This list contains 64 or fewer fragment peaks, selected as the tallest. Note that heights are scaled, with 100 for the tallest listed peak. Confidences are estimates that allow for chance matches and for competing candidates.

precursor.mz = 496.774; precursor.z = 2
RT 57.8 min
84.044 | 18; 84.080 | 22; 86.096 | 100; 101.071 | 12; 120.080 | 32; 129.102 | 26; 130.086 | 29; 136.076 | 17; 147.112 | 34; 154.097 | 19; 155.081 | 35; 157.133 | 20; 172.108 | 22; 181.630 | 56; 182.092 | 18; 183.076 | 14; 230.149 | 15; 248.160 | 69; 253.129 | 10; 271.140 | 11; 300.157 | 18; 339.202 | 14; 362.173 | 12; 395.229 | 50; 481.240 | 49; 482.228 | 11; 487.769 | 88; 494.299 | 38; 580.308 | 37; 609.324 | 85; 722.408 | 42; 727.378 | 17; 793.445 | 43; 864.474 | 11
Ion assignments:
* 86.096 = Imm-L/I
* 487.769 = parent-H2O++
* 609.324 = y5
* 248.160 = y2
* 395.229 = y3
* 481.240 = b5-H2O
* 793.445 = y7
* 722.408 = y6
* 494.299 = y4
* 580.308 = b6-H2O
* 147.112 = y1
* 120.080 = Imm-F
* 130.086 = y1-NH3
* 129.102 = y1-H2O
* 84.080 = Imm-K-NH3
* 172.108 = a2
* 182.092 = b2-H2O
* 84.044 = Imm-Q-NH3
* 300.157 = internal ALD
* 727.378 = b7-H2O
* 230.149 = y2-H2O
* 183.076 = b2-NH3
* 362.173 = internal DVF
* 101.071 = a1
* 271.140 = b3
* 482.228 = b5-NH3
* 864.474 = y8
* 253.129 = b3-H2O
Peptide call: QAALDVFTK
Match confidence: 99%
Modified residues: none; Elemental formula: C45H73N11O14; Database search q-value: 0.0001; From protein: D-3-phosphoglycerate dehydrogenase 1, chloroplastic (PGDH1, O49485); Protein positions: 311-319; Observed mass: 991.533 Da; Order not shown by the fragments: none

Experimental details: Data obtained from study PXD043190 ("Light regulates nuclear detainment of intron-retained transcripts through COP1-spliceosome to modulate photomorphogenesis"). The biological material was derived from Arabidopsis thaliana. Experimental condition: genotype: DCS3 overexpression (HA tag); treatment: immunoprecipitation bait DCS3 (HA tag). For digestion, trypsin was used. Run on Orbitrap Fusion, fragmented with HCD.